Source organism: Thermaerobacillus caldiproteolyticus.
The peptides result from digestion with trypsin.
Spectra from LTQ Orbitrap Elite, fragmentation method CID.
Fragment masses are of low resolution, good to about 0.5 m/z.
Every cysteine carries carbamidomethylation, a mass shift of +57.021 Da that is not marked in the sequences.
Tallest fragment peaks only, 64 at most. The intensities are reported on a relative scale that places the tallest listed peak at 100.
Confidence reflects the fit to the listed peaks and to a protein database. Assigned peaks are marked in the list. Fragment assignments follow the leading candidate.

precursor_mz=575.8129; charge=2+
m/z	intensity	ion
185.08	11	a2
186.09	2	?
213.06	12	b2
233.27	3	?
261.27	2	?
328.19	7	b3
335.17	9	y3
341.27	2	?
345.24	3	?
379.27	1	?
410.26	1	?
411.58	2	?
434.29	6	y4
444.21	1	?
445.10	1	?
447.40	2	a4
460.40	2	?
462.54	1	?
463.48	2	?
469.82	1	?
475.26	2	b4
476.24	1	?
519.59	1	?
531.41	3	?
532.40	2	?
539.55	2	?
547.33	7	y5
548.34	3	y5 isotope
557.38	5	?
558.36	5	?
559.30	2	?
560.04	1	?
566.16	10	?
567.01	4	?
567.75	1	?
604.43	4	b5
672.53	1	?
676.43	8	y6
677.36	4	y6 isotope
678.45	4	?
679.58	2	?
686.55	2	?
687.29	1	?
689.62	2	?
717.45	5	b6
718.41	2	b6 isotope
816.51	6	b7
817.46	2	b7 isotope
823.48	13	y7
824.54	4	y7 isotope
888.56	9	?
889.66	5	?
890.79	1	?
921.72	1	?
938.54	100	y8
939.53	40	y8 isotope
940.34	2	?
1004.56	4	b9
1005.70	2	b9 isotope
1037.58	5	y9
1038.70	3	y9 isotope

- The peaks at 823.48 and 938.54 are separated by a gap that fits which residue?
  The distance between the peaks is 115.06, which fits the residue mass of aspartate (D), 115.03.

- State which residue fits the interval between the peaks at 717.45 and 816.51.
  The gap comes to 99.06. The residue that fits is valine (V), residue mass 99.07.

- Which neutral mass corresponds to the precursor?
  The value is 1149.611 Da, the product of (m/z − 1.00728) and 2.

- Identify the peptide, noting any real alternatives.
  IVDFEIVGMK
Conf.: very strong